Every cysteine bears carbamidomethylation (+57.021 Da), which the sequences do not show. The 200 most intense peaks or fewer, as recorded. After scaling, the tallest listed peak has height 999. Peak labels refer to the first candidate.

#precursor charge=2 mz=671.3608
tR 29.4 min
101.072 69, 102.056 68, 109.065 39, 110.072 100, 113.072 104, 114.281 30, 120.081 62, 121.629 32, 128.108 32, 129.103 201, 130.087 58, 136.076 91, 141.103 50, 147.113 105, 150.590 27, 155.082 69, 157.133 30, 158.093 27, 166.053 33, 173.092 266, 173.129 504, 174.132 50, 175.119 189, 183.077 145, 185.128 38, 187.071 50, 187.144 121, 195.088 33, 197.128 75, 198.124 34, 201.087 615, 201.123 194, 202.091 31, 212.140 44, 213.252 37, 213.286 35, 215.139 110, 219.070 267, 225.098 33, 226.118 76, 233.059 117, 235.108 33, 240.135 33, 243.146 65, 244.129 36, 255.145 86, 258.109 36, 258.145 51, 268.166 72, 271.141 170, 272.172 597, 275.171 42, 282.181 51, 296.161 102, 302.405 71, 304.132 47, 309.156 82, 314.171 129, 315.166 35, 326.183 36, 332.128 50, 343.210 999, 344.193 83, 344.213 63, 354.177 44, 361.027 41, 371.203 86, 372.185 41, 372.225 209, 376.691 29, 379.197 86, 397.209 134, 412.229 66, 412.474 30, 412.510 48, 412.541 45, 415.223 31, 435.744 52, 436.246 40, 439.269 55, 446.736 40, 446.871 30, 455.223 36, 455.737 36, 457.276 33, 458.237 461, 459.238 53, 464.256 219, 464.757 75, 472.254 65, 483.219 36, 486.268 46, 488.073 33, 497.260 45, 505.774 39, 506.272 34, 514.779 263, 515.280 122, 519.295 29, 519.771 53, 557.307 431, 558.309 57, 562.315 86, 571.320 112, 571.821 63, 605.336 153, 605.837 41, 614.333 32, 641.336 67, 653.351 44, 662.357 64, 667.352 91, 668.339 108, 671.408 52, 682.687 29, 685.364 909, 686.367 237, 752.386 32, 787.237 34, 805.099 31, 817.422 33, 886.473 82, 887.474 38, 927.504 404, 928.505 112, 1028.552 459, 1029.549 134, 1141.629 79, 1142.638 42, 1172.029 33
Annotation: 101.072 is Q immonium; 102.056 is a1; 157.133 is internal AL-CO; 158.093 is y1-NH3; 173.092 is a2; 175.119 is y1; 183.077 is b2-H2O; 185.128 is internal AL; 187.071 is internal DA; 187.144 is internal LT-CO; 197.128 is internal LT-H2O; 201.087 is b2; 202.091 is b2 M+1; 215.139 is internal LT; 255.145 is y2-NH3; 272.172 is y2; 296.161 is b3-H2O; 314.171 is b3; 326.183 is y3-NH3; 343.210 is y3; 344.193 is internal TK(gg); 344.213 is y3 M+1; 371.203 is internal K(gg)Q; 397.209 is b4-H2O; 415.223 is b4; 439.269 is internal LTK(gg)-H2O; 455.737 is y7-NH3++; 457.276 is internal LTK(gg); 458.237 is y4; 459.238 is y4 M+1; 464.256 is y7++; 464.757 is y7++ M+1; 472.254 is internal TK(gg)Q; 505.774 is y8-H2O++; 506.272 is y8-H2O++ M+1; 514.779 is y8++; 515.280 is y8++ M+1; 557.307 is y5; 558.309 is y5 M+1; 562.315 is y9-H2O++; 571.320 is y9++; 571.821 is y9++ M+1; 662.357 is precursor-H2O++; 667.352 is y6-H2O; 668.339 is y6-NH3; 685.364 is y6; 686.367 is y6 M+1; 927.504 is y7; 928.505 is y7 M+1; 1028.552 is y8; 1029.549 is y8 M+1; 1141.629 is y9; 1142.638 is y9 M+1
Match: EALTK(gg)QVDAPR - high, 99%
Mods: a diglycine remnant of ubiquitin on K5
Formula: C56H96N18O20
Error: +1.7 ppm
Matched intensity: 64%
Bonds covered: 9 of 10
Protein match: S-adenosyl-L-methionine-dependent tRNA 4-demethylwyosine synthase TYW1B (TYW1B, Q6NUM6)
Residues: 316-326
Organism: Homo sapiens
Measured neutral mass: 1340.707 Da

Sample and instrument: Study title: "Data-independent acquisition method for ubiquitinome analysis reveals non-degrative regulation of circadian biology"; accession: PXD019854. This sample is of Homo sapiens origin. Conditions of this sample: strain: U2OS; material: cells; treatment: MG132 (proteasome inhibitor); dose: 10 µM; time: 4 h; medium: DMEM with 10% fetal bovine serum; extract: diGly (K-ε-GG) antibody enrichment; fraction: pool P2. Digested with trypsin. Spectra were acquired by HCD fragmentation; the instrument was Q Exactive.